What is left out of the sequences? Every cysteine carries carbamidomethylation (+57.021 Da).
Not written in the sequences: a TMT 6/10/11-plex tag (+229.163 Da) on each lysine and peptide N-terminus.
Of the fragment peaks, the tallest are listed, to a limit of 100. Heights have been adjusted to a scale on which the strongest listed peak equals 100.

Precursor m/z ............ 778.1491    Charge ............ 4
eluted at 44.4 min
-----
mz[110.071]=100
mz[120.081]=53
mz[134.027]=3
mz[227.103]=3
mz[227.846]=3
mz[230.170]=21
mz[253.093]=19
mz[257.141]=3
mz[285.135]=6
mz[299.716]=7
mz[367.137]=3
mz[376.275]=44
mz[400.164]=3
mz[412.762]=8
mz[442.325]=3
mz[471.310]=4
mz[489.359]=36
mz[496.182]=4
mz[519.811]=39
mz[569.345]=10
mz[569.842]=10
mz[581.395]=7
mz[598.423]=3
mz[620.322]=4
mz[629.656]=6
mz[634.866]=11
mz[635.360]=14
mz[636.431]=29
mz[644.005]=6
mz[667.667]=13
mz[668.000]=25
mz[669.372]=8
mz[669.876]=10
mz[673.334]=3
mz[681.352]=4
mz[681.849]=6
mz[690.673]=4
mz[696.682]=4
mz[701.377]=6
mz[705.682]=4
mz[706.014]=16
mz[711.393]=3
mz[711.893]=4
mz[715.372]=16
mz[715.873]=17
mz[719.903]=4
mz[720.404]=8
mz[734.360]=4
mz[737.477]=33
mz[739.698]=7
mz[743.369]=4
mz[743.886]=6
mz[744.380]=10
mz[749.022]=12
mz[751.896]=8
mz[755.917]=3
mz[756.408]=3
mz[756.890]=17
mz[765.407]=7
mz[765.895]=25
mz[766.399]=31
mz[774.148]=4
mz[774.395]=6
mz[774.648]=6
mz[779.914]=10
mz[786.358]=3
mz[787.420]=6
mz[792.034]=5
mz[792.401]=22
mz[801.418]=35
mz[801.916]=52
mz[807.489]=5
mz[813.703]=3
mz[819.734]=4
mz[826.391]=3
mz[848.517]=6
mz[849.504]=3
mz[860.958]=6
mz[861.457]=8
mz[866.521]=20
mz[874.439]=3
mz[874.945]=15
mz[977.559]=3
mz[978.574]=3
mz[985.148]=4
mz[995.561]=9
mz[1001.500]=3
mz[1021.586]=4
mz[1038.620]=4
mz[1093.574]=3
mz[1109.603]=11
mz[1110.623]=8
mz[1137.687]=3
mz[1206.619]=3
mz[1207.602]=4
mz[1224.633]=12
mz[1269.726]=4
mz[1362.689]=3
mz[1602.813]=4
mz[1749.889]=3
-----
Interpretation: none found
Measured neutral mass: 3108.567 Da

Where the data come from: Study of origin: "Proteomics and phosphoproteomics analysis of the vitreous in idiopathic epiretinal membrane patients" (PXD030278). organism=Homo sapiens. The study characterizes the vitreous proteome and phosphoproteome of patients with idiopathic epiretinal membrane, compared with patients with idiopathic macular hole as controls, to find fibrosis-related biomarkers and therapeutic targets. Samples were TMT-labelled and pooled, with parallel reaction monitoring used for verification. Sample conditions: material: vitreous humor. Cleavage enzyme: trypsin. MS instrument: Orbitrap Exploris 480 | fragmentation: HCD.